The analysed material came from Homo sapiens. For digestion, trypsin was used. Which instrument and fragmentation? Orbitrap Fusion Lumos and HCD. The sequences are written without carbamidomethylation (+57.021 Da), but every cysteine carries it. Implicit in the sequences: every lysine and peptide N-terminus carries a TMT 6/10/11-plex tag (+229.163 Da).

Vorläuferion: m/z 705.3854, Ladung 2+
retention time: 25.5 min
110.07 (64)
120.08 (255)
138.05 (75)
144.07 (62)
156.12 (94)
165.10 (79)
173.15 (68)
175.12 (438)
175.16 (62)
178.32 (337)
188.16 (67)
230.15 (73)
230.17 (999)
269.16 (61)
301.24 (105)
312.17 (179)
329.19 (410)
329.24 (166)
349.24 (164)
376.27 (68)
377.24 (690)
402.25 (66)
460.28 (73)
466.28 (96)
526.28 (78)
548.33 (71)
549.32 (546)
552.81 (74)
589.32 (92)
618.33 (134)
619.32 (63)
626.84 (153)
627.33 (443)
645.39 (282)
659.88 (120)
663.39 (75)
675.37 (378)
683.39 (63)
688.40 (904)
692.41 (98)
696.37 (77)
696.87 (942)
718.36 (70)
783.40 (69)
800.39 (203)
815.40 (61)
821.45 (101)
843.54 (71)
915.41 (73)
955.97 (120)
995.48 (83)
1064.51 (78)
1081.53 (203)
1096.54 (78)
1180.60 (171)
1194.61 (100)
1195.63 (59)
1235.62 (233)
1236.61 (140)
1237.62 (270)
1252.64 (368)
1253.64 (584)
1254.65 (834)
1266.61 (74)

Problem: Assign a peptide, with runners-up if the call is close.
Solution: VMEECKR (confidence 95%)

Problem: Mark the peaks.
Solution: y_1 (175.12); cleaved tag (230.17); a_1 (301.24); b_1 (329.24); b_2 (460.28); b_3 (589.32); b_6^2 (618.33); y_3-NH3 (675.37); y_3 (692.41); prec-H2O^2 (696.37); prec-NH3^2 (696.87); b_4 (718.36); y_4 (821.45); y_6-NH3 (1064.51); y_6 (1081.53)

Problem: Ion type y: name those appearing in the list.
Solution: y1, y3, y4 and y6.